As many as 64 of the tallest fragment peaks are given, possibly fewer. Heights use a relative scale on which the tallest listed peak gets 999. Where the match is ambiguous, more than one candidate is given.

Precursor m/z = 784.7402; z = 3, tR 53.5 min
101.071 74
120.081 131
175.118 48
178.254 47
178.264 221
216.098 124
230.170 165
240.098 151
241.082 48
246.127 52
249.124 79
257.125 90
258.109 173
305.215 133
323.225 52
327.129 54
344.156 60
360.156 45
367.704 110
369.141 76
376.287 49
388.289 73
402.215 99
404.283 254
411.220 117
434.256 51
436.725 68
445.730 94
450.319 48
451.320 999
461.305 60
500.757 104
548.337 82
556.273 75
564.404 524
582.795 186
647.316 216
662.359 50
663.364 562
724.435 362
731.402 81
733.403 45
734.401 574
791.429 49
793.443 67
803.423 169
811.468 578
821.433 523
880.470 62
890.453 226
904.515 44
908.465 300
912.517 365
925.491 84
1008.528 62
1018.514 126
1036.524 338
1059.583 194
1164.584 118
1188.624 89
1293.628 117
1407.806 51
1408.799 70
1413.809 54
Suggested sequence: (tmtpro)-VGSDASSQQEFTSC(cam)LK(tmtpro)
Assignment confidence: 0.99
Mods: a TMTpro tag on the N-terminus, carbamidomethylation on C14 and a TMTpro tag on K16
Chemical formula: C87[13C]14H164N22[15N]4O35S
Error: +2.7 ppm
Backbone bonds with an ion: 15 of 15
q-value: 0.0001
From protein: Peroxisomal biogenesis factor 19 (Pex19, Q8VCI5)
Organism: Mus musculus
Marked peaks: y1 = 451.320, y4 = 811.468, b5 = 734.401, b4 = 663.364, y2 = 564.404, b6 = 821.433, y5 = 912.517, y3 = 724.435, b8 = 1036.524, b7 = 908.465, b1 = 404.283, b7-H2O = 890.453, y6 = 1059.583, internal-QE = 258.109, b6-H2O = 803.423, internal-QE-H2O = 240.098, intact tag = 305.215, immonium F = 120.081, b8-H2O = 1018.514, internal-SQ = 216.098, b9 = 1164.584, b10 = 1293.628, internal-QQ = 257.125, y7 = 1188.624, b3 = 548.337, internal-FT = 249.124, immonium Q = 101.071, a6 = 793.443, a7 = 880.470, a8 = 1008.528, internal-SQQ = 344.156, b2 = 461.305, a1 = 376.287

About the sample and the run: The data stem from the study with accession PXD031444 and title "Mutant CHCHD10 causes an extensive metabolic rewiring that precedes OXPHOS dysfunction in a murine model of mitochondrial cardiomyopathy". Derived from Mus musculus. Conditions of this sample: material: heart. The digest was prepared with trypsin. The instrument was Orbitrap Fusion Lumos, and the fragmentation method was HCD.